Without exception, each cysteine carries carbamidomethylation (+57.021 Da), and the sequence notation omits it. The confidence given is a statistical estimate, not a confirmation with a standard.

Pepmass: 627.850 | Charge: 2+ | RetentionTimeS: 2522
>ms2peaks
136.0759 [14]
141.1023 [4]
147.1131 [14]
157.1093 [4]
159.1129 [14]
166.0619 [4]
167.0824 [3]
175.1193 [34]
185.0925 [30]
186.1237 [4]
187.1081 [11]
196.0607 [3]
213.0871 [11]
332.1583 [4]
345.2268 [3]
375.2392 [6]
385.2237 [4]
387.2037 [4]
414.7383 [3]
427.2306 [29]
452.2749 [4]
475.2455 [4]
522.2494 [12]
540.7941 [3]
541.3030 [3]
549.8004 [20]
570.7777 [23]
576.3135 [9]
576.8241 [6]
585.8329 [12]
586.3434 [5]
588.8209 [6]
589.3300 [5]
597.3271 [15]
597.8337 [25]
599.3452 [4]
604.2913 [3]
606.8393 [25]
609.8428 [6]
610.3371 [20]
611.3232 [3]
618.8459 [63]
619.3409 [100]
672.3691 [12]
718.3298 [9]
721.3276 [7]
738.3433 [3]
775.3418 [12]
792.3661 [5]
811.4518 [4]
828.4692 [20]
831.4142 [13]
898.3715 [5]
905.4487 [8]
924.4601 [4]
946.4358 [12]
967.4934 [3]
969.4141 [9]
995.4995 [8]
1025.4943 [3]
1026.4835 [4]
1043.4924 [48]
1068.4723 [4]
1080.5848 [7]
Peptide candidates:
1. (+42.01)-RLDRPAESLR, 0.40
Identified fragments: y1-H2O at 157.11, y1 at 175.12, y3 at 375.24, y7++ at 414.74, b3 at 427.23, b8-H2O++ at 475.25, b9++ at 540.79, precursor-H2O++ at 618.85, precursor-NH3++ at 619.34, y6 at 672.37, y7 at 828.47, b8 at 967.49, b9 at 1080.58

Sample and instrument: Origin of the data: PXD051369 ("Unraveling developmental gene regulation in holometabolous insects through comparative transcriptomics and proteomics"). Species sampled: Bombyx mori. Recorded for this sample: material: whole animal; time: pupa, day 3 post-pupation; stage: pupa. The sample was digested using trypsin. Instrument: Orbitrap Exploris 480; fragmentation: HCD.